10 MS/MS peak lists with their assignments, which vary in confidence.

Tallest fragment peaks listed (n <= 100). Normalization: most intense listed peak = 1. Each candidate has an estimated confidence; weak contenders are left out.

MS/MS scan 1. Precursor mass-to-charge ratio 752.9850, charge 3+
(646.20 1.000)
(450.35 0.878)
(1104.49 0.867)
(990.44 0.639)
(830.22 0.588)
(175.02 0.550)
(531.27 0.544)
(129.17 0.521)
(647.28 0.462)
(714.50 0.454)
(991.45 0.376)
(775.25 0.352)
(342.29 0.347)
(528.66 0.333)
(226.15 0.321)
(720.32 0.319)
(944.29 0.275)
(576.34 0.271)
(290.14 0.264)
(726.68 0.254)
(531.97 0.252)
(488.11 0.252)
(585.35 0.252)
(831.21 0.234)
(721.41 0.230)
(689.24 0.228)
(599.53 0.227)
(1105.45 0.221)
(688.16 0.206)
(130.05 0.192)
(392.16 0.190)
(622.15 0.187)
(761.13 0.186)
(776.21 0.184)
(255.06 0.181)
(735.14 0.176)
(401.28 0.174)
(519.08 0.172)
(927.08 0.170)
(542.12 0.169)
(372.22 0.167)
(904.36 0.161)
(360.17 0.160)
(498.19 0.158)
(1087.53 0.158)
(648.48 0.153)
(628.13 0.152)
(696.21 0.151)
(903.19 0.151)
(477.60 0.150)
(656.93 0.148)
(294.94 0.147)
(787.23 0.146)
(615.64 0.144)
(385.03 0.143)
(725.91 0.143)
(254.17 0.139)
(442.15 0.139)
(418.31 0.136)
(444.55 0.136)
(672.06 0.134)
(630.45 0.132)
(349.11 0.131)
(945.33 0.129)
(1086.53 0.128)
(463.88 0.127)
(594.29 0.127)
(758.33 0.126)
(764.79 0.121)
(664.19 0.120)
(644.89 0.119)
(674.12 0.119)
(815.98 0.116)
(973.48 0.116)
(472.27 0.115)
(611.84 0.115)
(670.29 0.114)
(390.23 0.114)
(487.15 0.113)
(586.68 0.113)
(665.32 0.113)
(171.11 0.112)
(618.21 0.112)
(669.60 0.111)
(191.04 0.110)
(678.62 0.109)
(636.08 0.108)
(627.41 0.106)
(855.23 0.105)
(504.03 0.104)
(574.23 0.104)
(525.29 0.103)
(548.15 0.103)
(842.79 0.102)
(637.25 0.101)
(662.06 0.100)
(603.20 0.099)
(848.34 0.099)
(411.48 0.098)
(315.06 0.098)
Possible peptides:
1. T[Phospho]DRGTDDSPKNSQEDLQDR (45%)
2. TDRGTDDS[Phospho]PKNSQEDLQDR (35%)
3. TDRGT[Phospho]DDSPKNSQEDLQDR (15%)
Precursor neutral mass: 2255.933 Da
Identified fragments for the first candidate:
175.02 y1
290.14 y2
372.22 b7-98^2
418.31 y3
528.66 b10-98^2
531.27 y4
585.35 b11-98^2
646.20 y5
647.28 y5 isotope
720.32 p-98^3
758.33 y6-17
775.25 y6
776.21 y6 isotope
903.19 y16^2
990.44 y8
991.45 y8 isotope
1104.49 y9
1105.45 y9 isotope

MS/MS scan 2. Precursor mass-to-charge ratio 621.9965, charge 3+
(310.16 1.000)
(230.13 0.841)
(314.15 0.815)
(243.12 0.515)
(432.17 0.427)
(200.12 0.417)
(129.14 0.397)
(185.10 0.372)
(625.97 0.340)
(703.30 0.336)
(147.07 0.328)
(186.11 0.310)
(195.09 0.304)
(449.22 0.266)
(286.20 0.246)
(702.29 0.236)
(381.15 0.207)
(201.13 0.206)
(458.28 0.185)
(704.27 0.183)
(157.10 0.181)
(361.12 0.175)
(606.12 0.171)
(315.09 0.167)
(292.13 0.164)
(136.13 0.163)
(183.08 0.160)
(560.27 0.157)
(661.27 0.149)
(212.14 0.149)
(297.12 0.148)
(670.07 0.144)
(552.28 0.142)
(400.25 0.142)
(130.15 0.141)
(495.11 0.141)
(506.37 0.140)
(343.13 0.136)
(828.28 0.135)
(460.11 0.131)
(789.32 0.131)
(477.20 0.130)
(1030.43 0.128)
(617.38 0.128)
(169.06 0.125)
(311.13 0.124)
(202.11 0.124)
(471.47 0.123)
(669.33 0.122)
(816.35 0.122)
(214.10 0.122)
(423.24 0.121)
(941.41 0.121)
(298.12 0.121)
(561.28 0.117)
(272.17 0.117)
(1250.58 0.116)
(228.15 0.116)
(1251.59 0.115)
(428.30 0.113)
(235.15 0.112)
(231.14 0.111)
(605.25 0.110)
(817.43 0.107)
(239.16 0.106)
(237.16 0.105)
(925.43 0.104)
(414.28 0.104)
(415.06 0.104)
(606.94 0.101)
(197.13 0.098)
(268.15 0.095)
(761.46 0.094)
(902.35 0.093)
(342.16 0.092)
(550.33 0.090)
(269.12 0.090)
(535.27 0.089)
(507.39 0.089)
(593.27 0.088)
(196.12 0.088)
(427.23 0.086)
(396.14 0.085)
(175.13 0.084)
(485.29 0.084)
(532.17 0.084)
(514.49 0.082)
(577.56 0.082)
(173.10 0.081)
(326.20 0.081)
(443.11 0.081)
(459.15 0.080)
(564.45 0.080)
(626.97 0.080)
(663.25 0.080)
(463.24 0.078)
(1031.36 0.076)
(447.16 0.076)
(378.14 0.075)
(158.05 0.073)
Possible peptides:
1. KKNSGLGSATGVLSLHS[Phospho]K (45%)
Precursor neutral mass: 1862.968 Da
Identified fragments:
129.14 y1-18 or b2^2
147.07 y1
230.13 b4^2
239.16 b2-18
297.12 y2-17
314.15 y2
343.13 b7^2 or a3
432.17 y7^2
458.28 b4
564.45 y4

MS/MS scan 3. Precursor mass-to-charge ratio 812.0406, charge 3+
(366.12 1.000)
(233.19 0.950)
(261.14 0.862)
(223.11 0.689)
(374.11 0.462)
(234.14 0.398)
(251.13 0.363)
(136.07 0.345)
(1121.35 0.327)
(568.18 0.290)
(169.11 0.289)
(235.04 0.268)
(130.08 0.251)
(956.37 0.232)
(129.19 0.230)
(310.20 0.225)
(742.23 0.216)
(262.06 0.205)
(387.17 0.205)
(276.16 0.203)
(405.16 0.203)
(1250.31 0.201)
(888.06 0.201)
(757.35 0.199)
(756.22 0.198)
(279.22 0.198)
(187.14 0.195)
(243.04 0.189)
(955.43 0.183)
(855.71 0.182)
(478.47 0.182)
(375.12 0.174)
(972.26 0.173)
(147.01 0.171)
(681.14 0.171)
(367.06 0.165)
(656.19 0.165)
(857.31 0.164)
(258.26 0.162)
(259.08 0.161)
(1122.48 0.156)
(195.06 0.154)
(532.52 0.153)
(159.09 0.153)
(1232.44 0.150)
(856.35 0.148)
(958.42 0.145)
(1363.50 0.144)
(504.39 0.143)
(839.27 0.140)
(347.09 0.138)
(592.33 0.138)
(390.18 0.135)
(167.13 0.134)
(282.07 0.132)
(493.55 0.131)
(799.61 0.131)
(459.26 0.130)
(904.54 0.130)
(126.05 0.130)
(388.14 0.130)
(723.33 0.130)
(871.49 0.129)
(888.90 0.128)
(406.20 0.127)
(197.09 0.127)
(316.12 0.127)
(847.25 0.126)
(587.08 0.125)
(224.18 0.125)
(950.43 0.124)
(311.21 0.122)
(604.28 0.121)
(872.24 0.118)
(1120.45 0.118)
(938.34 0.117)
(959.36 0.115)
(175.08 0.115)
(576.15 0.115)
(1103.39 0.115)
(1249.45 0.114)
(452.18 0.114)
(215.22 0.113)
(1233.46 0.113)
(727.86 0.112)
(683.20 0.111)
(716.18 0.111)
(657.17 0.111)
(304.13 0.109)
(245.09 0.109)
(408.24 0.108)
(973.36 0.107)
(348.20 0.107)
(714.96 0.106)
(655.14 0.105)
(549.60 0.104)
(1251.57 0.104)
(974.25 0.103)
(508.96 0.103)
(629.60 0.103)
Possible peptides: unassigned
Precursor neutral mass: 2433.100 Da

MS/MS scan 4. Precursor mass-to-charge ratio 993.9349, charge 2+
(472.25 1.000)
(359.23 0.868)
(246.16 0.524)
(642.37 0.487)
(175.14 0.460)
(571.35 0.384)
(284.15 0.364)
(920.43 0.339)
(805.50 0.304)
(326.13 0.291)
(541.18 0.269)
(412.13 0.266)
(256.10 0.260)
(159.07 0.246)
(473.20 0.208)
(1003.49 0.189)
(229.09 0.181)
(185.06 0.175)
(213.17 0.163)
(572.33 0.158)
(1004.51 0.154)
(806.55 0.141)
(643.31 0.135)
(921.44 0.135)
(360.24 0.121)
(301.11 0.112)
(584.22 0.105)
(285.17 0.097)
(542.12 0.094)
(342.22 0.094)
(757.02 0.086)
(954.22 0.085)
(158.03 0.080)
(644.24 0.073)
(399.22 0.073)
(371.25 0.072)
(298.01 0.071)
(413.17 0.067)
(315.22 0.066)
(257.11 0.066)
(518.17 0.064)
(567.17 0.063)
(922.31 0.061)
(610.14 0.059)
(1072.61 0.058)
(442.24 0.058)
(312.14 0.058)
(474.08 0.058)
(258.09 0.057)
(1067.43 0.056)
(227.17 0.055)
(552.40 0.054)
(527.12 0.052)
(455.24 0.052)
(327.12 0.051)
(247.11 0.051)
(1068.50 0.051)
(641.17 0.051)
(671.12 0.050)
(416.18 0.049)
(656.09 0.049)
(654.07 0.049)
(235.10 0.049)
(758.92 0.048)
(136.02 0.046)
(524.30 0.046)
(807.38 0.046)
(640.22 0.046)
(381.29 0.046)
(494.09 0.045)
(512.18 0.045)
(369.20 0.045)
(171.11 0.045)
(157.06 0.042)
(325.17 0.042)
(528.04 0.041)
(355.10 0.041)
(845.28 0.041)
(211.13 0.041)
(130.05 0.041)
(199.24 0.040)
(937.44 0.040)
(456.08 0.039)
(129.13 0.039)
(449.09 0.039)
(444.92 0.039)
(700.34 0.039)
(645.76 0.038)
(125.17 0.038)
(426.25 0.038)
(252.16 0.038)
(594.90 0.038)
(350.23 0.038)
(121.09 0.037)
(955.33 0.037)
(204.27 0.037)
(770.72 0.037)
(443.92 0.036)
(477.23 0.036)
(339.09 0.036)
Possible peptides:
1. IPCRNSGS[Phospho]DGS[Phospho]PSPLLAR (40%)
2. IPCRNSGS[Phospho]DGSPS[Phospho]PLLAR (40%)
3. IPCRNS[Phospho]GSDGSPS[Phospho]PLLAR (10%)
4. IPCRNS[Phospho]GSDGS[Phospho]PSPLLAR (5%)
Species: Mus musculus; Precursor neutral mass: 1985.855 Da
Identified fragments for the first candidate:
157.06 y1-18
158.03 y1-17
175.14 y1
211.13 b2
229.09 y2-17
246.16 y2
342.22 y3-17
359.23 y3
360.24 y3 isotope
442.24 a4
472.25 y4
473.20 y4 isotope
552.40 y5-17
567.17 b5-17
584.22 b5
700.34 a7
920.43 y8
921.44 y8 isotope
1067.43 b10

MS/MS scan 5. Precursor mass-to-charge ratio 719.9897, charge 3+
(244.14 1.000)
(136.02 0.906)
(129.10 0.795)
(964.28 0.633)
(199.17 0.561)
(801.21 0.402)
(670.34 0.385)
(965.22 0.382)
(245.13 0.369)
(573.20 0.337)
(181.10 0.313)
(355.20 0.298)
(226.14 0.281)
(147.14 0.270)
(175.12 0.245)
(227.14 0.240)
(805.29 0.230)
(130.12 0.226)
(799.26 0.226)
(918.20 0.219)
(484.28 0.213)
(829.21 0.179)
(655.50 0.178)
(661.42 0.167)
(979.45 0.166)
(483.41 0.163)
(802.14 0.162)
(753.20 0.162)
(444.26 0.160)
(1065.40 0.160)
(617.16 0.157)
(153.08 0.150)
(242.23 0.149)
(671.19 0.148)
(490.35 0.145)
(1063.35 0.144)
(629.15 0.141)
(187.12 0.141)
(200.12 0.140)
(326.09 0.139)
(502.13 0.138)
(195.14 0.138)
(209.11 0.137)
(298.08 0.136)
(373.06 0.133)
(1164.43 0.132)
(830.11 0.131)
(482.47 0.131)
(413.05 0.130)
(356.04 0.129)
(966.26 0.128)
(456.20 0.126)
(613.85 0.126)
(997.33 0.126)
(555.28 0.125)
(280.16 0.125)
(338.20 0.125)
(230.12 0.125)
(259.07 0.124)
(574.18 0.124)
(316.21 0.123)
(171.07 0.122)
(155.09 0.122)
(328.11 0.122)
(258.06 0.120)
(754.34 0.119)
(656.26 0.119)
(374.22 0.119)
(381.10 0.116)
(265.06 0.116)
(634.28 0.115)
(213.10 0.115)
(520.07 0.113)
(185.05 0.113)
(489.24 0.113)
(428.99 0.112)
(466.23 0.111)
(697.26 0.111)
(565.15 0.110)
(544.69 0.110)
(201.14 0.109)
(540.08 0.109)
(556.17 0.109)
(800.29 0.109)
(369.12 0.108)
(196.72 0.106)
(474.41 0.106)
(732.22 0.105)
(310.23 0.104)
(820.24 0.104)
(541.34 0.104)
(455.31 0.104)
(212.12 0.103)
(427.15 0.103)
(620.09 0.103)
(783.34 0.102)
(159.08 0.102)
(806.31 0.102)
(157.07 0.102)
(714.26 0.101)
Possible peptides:
1. LLKEGEEPTVYS[Phospho]DDEEPK (98%)
PTMs: phosphorylation on S12; Calculated monoisotopic mass: 2156.9402 Da; Species: Mus musculus; Precursor neutral mass: 2156.947 Da; Order not shown by the fragments: L1-K3, E7-S12
Identified fragments:
129.10 y1-18
136.02 immonium Y
147.14 y1
199.17 a2
209.11 b2-18
226.14 y2-18
244.14 y2
338.20 b3-17
355.20 b3
466.23 b4-18
484.28 b4
502.13 y4
541.34 b5
617.16 y5
670.34 b6
671.19 b6 isotope
732.22 y6
801.21 y7-98
802.14 y7-98 isotope
964.28 y8-98
965.22 y8-98 isotope
979.45 b9-18
1164.43 y10-98

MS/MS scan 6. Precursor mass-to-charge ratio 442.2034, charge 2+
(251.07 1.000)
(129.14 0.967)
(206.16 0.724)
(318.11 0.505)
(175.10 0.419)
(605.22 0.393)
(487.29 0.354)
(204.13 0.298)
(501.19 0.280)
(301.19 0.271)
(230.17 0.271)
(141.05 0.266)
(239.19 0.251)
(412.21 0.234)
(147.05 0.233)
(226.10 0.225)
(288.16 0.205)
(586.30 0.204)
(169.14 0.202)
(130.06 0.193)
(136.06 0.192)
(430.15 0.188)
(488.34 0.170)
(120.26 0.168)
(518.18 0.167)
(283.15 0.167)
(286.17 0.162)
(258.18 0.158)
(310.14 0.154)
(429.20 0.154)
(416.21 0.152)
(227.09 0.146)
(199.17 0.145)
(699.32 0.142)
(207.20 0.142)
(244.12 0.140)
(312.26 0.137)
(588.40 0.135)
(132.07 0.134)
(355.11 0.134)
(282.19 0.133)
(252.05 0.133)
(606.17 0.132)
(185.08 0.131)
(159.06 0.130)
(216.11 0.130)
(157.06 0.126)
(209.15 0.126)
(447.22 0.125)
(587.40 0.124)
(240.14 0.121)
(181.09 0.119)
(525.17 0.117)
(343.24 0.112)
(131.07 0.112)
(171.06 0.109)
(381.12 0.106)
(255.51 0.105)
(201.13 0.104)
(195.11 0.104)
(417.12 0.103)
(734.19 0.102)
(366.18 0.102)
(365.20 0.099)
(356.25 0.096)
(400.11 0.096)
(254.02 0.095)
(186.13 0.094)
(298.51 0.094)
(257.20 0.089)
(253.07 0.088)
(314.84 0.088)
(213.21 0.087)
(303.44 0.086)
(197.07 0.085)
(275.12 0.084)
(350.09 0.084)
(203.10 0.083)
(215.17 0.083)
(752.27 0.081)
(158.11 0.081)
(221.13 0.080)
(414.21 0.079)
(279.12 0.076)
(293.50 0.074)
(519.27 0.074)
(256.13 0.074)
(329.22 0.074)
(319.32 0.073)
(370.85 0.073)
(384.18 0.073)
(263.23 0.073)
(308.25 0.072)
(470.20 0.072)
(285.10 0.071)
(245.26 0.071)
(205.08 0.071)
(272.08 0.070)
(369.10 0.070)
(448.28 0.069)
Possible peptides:
1. KS[Phospho]TGSAPR (90%)
2. KST[Phospho]GSAPR (5%)
PTMs: phosphorylation on S2; Calculated monoisotopic mass: 882.3960 Da; Species: Mus musculus; Precursor neutral mass: 882.392 Da; Order not shown by the fragments: K1-S2
Identified fragments for the first candidate:
157.06 y1-18
175.10 y1
272.08 y2
279.12 b2-17
329.22 y7-98^2
343.24 y3
369.10 a3
430.15 y4
470.20 y5-17
487.29 y5
588.40 y6

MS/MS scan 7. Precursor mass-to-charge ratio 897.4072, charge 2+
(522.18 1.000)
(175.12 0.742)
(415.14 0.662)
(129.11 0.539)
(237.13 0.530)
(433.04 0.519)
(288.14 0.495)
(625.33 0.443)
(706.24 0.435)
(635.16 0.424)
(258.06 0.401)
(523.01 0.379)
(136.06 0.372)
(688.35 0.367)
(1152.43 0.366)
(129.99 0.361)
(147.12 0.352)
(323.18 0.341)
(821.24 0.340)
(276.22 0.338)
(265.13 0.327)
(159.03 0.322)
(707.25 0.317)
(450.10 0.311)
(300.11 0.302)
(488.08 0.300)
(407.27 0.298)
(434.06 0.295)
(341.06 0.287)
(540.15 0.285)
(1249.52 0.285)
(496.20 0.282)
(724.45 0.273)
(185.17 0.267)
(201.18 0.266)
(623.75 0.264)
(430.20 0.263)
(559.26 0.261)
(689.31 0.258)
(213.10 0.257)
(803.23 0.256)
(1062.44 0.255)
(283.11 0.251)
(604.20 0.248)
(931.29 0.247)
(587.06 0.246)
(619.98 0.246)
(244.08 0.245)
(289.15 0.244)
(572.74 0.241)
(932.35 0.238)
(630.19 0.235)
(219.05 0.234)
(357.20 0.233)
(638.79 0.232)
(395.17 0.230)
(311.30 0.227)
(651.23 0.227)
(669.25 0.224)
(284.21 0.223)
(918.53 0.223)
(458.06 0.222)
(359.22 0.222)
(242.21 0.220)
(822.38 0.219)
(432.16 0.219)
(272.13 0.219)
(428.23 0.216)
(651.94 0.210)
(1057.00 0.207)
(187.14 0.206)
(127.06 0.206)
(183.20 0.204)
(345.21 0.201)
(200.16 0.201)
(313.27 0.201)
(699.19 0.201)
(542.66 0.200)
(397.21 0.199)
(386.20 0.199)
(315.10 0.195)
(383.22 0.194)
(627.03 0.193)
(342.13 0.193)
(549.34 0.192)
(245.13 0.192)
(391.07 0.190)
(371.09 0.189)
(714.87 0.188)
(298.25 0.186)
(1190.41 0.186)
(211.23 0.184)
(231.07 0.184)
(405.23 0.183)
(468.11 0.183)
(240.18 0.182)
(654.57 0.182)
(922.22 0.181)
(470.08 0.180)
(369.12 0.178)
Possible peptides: unknown
Precursor neutral mass: 1792.800 Da

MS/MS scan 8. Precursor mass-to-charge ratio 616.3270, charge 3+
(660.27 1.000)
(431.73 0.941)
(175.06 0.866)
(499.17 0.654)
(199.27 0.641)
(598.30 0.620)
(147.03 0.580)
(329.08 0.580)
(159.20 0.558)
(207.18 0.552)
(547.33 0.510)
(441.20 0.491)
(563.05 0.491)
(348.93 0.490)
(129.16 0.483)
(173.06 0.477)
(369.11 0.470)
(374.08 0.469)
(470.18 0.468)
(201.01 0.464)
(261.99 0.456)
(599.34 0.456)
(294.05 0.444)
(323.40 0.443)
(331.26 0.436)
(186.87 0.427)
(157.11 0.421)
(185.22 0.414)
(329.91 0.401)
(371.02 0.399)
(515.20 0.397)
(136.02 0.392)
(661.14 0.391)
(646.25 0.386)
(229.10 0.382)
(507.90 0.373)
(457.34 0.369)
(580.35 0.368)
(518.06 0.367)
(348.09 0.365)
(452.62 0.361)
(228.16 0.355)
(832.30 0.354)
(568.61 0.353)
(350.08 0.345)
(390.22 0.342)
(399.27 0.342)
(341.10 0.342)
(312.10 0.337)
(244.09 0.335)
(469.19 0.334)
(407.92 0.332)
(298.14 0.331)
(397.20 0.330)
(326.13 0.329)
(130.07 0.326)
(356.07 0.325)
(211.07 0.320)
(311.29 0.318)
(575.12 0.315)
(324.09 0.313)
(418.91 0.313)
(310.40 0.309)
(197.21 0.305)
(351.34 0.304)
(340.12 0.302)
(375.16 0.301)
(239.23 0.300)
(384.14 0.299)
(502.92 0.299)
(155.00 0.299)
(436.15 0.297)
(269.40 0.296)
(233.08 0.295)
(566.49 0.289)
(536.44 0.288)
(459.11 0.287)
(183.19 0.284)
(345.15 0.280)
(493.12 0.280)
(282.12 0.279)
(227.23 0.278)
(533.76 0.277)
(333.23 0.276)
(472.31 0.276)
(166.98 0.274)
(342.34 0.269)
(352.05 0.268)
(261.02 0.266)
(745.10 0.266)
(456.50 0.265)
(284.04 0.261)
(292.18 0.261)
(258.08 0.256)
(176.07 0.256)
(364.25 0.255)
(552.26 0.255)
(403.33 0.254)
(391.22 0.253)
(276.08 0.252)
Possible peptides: unknown
Precursor neutral mass: 1845.959 Da

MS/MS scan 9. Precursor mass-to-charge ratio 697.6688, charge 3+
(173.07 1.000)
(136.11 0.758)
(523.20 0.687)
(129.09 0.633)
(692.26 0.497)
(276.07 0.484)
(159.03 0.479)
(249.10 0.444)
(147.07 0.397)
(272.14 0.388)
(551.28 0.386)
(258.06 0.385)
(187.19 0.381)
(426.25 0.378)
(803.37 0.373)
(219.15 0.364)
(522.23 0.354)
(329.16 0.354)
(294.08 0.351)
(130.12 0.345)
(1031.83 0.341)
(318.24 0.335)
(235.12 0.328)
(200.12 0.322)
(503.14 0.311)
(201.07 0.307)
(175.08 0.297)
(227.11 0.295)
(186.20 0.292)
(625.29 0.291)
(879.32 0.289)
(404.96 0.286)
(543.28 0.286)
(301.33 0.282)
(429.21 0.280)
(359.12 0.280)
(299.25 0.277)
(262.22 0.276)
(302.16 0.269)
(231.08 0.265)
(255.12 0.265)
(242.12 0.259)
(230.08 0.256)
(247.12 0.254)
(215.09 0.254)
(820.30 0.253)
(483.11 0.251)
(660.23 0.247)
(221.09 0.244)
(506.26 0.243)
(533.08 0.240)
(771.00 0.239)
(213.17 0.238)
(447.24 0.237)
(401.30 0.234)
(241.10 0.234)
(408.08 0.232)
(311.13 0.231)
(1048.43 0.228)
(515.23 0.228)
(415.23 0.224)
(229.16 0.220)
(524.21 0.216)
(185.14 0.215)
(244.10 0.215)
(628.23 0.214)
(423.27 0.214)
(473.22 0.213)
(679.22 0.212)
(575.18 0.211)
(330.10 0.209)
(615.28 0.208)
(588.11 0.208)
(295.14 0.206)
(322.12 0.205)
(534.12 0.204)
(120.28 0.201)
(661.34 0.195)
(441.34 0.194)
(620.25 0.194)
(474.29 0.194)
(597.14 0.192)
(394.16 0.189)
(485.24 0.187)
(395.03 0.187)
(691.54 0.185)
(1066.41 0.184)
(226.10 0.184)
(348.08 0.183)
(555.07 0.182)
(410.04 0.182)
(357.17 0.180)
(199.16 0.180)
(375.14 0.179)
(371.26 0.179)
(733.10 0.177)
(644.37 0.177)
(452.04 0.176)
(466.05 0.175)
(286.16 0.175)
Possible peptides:
1. [Acetyl]-QEIRT[Phospho]AVS[Phospho]GFAKGIASPR via the M+1 peak (45%)
Precursor neutral mass: 2089.985 Da (M+1 peak)
Identified fragments:
175.08 y1
272.14 y2 or a2
359.12 y3
543.28 y5
551.28 b4-18
691.54 p-18^3
803.37 b6-18

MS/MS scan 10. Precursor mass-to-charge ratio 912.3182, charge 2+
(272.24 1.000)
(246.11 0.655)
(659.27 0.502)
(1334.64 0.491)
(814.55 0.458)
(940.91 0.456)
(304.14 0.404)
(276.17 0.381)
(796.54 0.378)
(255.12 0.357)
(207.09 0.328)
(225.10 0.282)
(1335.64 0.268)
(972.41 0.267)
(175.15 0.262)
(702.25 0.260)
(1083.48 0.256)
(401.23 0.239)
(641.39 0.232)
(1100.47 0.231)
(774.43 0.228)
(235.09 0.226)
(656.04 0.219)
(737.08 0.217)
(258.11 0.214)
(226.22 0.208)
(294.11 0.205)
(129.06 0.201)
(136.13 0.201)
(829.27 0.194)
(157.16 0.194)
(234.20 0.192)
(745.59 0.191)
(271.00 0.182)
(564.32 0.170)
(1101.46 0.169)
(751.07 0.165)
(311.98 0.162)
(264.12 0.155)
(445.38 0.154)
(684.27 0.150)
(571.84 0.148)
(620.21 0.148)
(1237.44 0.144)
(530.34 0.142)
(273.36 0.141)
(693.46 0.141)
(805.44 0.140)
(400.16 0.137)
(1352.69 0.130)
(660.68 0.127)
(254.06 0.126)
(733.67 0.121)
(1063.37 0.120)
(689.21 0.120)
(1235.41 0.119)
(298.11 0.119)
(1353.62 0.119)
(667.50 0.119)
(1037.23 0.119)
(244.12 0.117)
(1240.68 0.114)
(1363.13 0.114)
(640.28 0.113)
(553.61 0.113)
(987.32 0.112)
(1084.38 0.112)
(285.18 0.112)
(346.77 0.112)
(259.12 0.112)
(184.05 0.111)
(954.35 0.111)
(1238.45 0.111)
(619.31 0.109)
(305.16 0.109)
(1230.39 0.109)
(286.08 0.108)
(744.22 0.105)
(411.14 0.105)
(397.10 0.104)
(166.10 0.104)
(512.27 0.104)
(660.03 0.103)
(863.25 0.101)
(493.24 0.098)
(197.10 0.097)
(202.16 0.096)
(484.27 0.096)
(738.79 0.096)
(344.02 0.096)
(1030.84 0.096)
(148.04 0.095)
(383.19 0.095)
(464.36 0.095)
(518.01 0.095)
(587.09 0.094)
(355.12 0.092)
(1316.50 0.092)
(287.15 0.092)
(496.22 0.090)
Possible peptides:
1. HSS[Phospho]PHQS[Phospho]EDEEEPR (80%)
2. HS[Phospho]SPHQS[Phospho]EDEEEPR (20%)
Species: Mus musculus; Precursor neutral mass: 1822.622 Da
Identified fragments for the first candidate:
157.16 y1-18
175.15 y1
197.10 a2
207.09 b2-18
225.10 b2
272.24 y2
294.11 b3-98
383.19 y3-18
401.23 y3
512.27 y4-18
530.34 y4
659.27 y5
774.43 y6
972.41 y8-98
1100.47 y9-98
1101.46 y9-98 isotope
1237.44 y10-98
1238.45 y10-98 isotope
1334.64 y11-98

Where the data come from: The sample was taken from Mus musculus. The instrument was Orbitrap Fusion Lumos. Fragment masses are of low resolution, good to about 0.5 m/z.